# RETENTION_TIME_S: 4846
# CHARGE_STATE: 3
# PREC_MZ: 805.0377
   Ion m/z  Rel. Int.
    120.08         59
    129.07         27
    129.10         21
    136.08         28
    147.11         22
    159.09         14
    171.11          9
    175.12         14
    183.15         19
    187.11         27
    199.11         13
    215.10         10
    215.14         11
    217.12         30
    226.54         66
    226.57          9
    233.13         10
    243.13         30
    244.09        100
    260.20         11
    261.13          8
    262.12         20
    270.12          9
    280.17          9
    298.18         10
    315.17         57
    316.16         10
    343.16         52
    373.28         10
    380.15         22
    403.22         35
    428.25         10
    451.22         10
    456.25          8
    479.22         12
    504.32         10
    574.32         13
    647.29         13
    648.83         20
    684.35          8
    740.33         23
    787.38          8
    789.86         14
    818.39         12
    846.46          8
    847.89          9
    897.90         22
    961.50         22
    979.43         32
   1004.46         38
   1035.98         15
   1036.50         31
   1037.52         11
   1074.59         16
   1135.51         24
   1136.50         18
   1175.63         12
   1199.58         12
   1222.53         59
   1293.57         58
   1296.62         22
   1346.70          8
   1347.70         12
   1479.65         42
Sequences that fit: {"GADVIYTDVWASMGEEDKAAER": "99%"}
Elemental formula: C103H157N27O38S; Bonds covered: 14 of 21; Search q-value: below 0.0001; Protein match: Ornithine carbamoyltransferase (argF, H9UC34); Location: 224-245; Residues the ladder does not order: G1-A2, T7-D8, G14-E15, E16-D17, K18-E21
Peak assignments:
  129.07 b2
  136.08 Imm-Y
  159.09 Imm-W
  175.12 y1
  187.11 DV-CO internal
  215.10 DV internal
  244.09 b3
  315.17 a4
  343.16 b4
  380.15 YTD internal
  428.25 a5
  456.25 b5
  479.22 YTDV internal
  574.32 y5
  647.29 y12^2
  740.33 y13^2
  789.86 y14^2
  818.39 y7
  897.90 y16^2
  979.43 y17^2
  1004.46 y9
  1035.98 y18^2
  1135.51 y10
  1222.53 y11
  1293.57 y12
  1479.65 y13

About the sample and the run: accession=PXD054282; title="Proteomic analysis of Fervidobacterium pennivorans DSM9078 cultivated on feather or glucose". The sample was obtained from Fervidobacterium pennivorans DSM 9078. Experimental condition: strain: DSM 9078; genome: CP003260. Digest: trypsin. The instrument was Orbitrap Exploris 480.